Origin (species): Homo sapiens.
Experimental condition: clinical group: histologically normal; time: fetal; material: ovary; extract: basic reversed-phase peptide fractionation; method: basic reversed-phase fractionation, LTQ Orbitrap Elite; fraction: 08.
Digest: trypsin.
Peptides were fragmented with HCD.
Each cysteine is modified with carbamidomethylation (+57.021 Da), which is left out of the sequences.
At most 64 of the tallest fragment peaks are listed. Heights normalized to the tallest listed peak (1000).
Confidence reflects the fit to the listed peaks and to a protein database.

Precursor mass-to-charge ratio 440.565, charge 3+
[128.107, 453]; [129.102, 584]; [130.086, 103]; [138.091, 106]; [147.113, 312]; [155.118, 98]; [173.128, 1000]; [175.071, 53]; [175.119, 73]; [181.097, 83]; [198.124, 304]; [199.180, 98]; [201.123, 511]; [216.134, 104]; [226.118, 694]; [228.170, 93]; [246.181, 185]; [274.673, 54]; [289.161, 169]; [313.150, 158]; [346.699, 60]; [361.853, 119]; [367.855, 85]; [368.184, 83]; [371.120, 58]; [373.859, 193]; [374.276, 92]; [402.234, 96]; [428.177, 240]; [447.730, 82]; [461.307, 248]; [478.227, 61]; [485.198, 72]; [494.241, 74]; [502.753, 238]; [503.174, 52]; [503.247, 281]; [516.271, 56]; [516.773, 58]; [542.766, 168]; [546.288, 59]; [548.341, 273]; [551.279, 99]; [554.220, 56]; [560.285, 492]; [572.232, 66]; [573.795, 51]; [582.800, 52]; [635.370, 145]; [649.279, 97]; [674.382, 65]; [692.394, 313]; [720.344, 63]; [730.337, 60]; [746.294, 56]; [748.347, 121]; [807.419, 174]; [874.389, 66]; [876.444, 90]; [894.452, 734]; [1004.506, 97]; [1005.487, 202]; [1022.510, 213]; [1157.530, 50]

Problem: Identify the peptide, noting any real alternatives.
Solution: VTPQSDGSSSKVK
Confidence: 99%
Also possible: n/a

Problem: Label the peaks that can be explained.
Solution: a2 173.128; y9 894.452; int PQ 226.118; y1-H2O 129.102; b2 201.123; y11++ 560.285; y7 692.394; y1 147.113; int PQ-CO 198.124; y10-NH3++ 503.247; y5 548.341; y4 461.307; int PQSD 428.177; y10-H2O++ 502.753; y10 1022.510; y10-NH3 1005.487; y11+++ 373.859; y2 246.181; y8 807.419; int PQS 313.150; y6 635.370; int SK 216.134; y1-NH3 130.086; y11-H2O++ 551.279; y10-H2O 1004.506; int SSKV 402.234; y2-H2O 228.170; y3 374.276; y9-H2O 876.444; y9++ 447.730; int PQSDG 485.198; int PQSDGS 572.232; y7-H2O 674.382; y7++ 346.699; y5++ 274.673; int SS 175.071